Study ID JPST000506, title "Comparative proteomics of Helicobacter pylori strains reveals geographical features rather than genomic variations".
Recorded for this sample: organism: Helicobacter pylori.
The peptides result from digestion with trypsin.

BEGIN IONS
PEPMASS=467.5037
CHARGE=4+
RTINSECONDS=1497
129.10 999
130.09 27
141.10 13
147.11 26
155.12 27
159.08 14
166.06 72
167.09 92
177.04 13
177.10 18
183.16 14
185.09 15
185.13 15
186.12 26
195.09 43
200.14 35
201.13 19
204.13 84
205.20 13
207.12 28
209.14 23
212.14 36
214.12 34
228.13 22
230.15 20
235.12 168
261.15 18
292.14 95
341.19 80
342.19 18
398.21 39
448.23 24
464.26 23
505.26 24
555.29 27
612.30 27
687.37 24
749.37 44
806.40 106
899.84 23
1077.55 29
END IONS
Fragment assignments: 147.11 [y(1) +K]; 204.13 [y(2) +G]; 341.19 [y(3) +H]; 555.29 [y(5) +VD]; 749.37 [y(6) +H[Carbamidomethyl]]; 806.40 [y(7) +G]; 1077.55 [y(10) +GTI]; 230.15 [b(2) +TK]; 464.26 [b(4) +PH]; 129.10 [y(1)-H2O]; 130.09 [y(1)-NH3]; 186.12 [y(2)-H2O]; 212.14 [b(2)-H2O]; 448.23 [internal PHVN]
Top hit: TKPHVNIGTIGH[Carbamidomethyl]VDHGK
Conf.: 50%
Alternative assignments: TKPHVNIGTIGHVDH[Carbamidomethyl]GK (15%); TKPHVNIGTIGHVD[Carbamidomethyl]HGK (5%); other (30%)
The site of the modification is ambiguous.